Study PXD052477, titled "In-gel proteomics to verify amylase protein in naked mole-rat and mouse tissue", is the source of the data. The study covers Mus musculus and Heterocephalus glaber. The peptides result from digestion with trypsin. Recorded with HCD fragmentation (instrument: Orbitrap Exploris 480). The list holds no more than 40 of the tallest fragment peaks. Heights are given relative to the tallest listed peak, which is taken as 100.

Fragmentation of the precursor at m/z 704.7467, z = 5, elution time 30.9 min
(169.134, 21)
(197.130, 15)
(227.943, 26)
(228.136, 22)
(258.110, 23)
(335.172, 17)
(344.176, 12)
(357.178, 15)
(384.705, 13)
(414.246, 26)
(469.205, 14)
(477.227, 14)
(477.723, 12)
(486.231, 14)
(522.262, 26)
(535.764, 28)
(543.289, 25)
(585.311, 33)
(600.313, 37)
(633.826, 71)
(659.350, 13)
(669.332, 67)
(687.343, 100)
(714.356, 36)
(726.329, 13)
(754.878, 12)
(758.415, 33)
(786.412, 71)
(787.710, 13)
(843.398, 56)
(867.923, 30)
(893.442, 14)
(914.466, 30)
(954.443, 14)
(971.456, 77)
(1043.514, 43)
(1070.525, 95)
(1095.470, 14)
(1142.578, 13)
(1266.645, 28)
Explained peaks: y5 = 585.311; y6 +E = 714.356; y7 +E = 843.398; y8 +Q = 971.456; y8++ = 486.231; y9 +V = 1070.525; y9++ = 535.764; y11 +PV = 1266.645; y11++ = 633.826; y14++ +AGN = 754.878; y16++ +PE = 867.923; b4 = 414.246; b5 +E = 543.289; b6 +G = 600.313; b7 +S = 687.343; b7++ = 344.176; b8 +V = 786.412; b9 +Q = 914.466; b10 +E = 1043.514; b10++ = 522.262; b11 +V = 1142.578; b16++ = 893.442; y8-H2O++ = 477.227; y8-NH3++ = 477.723; b7-H2O = 669.332; b7-H2O++ = 335.172; b8-H2O++ = 384.705; a7 = 659.350; a8 = 758.415; PV-CO internal = 169.134; PV internal = 197.130; VQ internal = 228.136; QE internal = 258.110; VQE internal = 357.178; PEAGN internal = 469.205
Match: RGTVEGSVQEVQEEKEPEAGNPVVQEESSVHR
Posterior probability: 0.99
Mods: none; Elemental formula: C145H235N45O57; Precursor mass error: +2.8 ppm; Share of listed intensity explained: 94%; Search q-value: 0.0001